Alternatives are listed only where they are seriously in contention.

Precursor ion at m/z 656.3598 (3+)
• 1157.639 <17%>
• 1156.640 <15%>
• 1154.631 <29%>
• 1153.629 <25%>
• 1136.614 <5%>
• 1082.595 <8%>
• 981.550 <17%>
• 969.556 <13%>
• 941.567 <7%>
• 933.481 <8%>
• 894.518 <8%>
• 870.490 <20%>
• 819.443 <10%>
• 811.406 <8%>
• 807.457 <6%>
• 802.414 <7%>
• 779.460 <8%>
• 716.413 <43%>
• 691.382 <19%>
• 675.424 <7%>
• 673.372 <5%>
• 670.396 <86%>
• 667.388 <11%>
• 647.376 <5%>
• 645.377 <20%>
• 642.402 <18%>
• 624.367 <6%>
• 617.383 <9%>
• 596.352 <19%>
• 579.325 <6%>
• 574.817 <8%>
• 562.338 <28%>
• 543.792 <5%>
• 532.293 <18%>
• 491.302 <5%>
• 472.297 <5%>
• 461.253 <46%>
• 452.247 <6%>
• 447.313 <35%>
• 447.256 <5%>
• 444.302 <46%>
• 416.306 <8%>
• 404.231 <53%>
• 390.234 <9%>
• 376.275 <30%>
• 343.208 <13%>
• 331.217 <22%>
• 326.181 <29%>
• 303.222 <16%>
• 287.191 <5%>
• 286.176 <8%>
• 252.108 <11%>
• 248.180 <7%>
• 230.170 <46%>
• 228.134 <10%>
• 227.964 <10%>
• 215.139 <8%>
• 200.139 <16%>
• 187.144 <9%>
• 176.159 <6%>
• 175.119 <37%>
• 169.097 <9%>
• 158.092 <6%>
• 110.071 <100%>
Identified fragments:
y1	376.275
y2	447.313
y3	562.338
y4	691.382
y5	819.443
y6	933.481
b1	331.217
b2	444.302
b4	670.396
b5	807.457
b5++	404.231
b6++	461.253
b8++	574.817
y4-H2O	673.372
y5-NH3	802.414
b6-H2O++	452.247
a1	303.222
a2	416.306
a4	642.402
a5	779.460
internal NL-CO	200.139
internal NL	228.134
internal HN	252.108
H immonium	110.071
tag ion	230.170
Match: (tmt)-TIPEHNLNQEDAK(tmt)
How sure: confident
Lower-ranked matches: none found
Modifications: a TMT 6/10/11-plex tag on the N-terminus and a TMT 6/10/11-plex tag on K13; Theoretical neutral mass: 1966.0525 Da; Bond coverage: 11 of 12; Order not fixed by the main ion series: P3-E4

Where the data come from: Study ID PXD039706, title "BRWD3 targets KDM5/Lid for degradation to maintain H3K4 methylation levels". Material from Drosophila melanogaster was analysed. The sample: material: embryos; time: 18-24 h after egg laying; extract: anti-HA immunoprecipitation; mixed conditions: BRWD3-HA IP and Oregon-R control IP, 3 replicates each. Enzyme: trypsin. MS2 spectra: HCD, acquired on Orbitrap Fusion.